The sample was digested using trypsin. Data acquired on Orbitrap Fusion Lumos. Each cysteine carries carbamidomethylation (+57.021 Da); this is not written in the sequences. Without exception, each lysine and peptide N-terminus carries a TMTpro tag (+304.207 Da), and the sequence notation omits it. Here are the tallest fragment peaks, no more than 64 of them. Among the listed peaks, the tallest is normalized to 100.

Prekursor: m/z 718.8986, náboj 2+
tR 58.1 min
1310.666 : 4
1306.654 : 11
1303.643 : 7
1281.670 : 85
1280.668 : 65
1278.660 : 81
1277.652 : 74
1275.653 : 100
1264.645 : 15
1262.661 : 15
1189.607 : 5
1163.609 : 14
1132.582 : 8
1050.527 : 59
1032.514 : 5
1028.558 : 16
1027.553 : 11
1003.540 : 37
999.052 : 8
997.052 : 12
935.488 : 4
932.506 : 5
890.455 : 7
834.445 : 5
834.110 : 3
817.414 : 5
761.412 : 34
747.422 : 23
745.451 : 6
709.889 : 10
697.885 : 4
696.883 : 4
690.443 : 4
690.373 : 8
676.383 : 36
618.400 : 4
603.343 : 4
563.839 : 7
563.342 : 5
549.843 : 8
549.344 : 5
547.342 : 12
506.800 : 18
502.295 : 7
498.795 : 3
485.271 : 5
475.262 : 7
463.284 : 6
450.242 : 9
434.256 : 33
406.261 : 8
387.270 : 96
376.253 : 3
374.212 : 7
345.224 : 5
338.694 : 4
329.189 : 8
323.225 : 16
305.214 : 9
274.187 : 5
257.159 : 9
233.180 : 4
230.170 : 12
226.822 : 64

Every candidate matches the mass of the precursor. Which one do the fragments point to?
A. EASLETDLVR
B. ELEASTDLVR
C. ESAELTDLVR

Select B (ELEASTDLVR). Matched b and y ion counts: 12 for A, 17 for B and 11 for C.

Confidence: high, 99%
Identified fragments: y3 at 387.270, b7 at 1050.527, y9 at 1003.540, b3 at 676.383, y7 at 761.412, b1 at 434.256, b4 at 747.422, b9 at 1262.661, b8 at 1163.609, b2 at 547.342, precursor-H2O^2+ at 709.889, y2-NH3 at 257.159, whole tag at 305.214, y6 at 690.373, a1 at 406.261, y8 at 890.455, y4 at 502.295, y2 at 274.187, b5 at 834.445, b7-H2O at 1032.514, y4-NH3 at 485.271, b6 at 935.488, y5 at 603.343